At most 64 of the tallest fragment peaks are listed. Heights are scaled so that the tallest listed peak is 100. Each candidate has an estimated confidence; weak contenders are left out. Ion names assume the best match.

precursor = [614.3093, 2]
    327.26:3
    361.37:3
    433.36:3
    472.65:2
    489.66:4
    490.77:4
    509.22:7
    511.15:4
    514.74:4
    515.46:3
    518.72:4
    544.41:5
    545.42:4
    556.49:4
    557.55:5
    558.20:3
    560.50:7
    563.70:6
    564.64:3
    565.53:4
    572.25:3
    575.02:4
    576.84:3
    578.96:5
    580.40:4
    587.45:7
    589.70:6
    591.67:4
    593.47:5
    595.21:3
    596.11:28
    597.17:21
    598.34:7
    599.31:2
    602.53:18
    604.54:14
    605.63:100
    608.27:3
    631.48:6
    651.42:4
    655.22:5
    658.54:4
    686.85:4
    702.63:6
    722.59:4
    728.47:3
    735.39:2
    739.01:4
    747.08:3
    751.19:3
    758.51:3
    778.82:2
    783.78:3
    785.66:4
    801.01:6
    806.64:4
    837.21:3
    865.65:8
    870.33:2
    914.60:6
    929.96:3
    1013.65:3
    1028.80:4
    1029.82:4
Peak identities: 361.37 y(3) | 560.50 y(5) | 580.40 b(5)-NH3 | 605.63 prec-H2O++ | 631.48 y(6) | 651.42 b(6)-NH3 | 702.63 y(7) | 865.65 y(8) | 1028.80 y(9)
Peptide call: QAYYAAAQSVR, probability 99%
Modified residues: none
Matched intensity: 34%
Backbone bonds with an ion: 6 of 10
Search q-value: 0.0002
Protein: Alpha-1,4 glucan phosphorylase (PHS1, D8SZZ5)
Precursor neutral mass: 1226.604 Da
Order not fixed by the main ion series: Q1-A2, A7-Q8, S9-R11

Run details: The sample originates from Selaginella moellendorffii. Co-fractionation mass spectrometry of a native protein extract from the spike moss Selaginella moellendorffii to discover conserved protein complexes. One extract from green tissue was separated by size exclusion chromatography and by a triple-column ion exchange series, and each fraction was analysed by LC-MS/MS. Sample conditions: run type: fraction series; material: green tissue; extract: native protein extract, size exclusion chromatography; fraction: SEC fraction 03. Digestion: trypsin. Data were collected on Orbitrap Fusion Lumos. Fragment m/z values are accurate only to about 0.5.